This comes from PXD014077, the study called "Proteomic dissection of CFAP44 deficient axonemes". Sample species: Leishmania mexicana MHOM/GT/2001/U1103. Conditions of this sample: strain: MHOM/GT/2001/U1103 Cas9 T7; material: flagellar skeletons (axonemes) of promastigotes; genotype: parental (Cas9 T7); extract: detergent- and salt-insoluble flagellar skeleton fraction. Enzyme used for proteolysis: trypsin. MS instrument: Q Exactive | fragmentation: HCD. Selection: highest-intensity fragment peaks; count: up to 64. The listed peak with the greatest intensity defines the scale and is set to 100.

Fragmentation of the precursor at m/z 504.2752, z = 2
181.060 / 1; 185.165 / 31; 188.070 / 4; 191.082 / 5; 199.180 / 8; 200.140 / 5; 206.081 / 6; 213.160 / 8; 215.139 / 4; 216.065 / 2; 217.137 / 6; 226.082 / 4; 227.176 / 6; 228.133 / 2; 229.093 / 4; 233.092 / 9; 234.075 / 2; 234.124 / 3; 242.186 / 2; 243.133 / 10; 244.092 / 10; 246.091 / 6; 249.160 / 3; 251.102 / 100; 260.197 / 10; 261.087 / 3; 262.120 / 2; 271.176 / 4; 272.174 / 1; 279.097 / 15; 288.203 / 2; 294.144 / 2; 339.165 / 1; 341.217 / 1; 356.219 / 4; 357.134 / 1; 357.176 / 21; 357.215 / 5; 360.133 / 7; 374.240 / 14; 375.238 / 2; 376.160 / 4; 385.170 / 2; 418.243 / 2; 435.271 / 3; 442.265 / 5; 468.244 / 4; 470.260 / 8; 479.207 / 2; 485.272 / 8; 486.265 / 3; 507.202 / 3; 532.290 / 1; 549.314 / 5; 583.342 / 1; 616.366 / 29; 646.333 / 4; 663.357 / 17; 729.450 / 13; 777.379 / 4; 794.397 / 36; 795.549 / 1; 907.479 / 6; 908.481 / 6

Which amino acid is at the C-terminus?
Residue: lysine (K).

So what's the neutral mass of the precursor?
With 1.00728 as the proton mass, (m/z − 1.00728) × 2 = 1006.536 Da.

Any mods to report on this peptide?
No, none.

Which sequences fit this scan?
DYIIENLK (95%)

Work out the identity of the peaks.
- 251.102: a2
- 616.366: y5
- 357.176: int IEN
- 279.097: b2
- 374.240: y3
- 729.450: y6
- 243.133: int IE
- 244.092: int EN
- 260.197: y2
- 199.180: int II-28
- 485.272: y4-18
- 470.260: int IIEN
- 227.176: int II
- 357.215: y3-17
- 200.140: int NL-28
- 215.139: int IE-28
- 226.082: int EN-18
- 356.219: int IIE
- 261.087: b2-18
- 242.186: y2-18
- 228.133: int NL
- 339.165: int IEN-18
Another precursor seems to contribute: VIMNNFIR/2 at m/z 503.78, with b2 213.160, y2 288.203, y3 435.271, y4 549.314, y5 663.357, y6 794.397, y7 907.479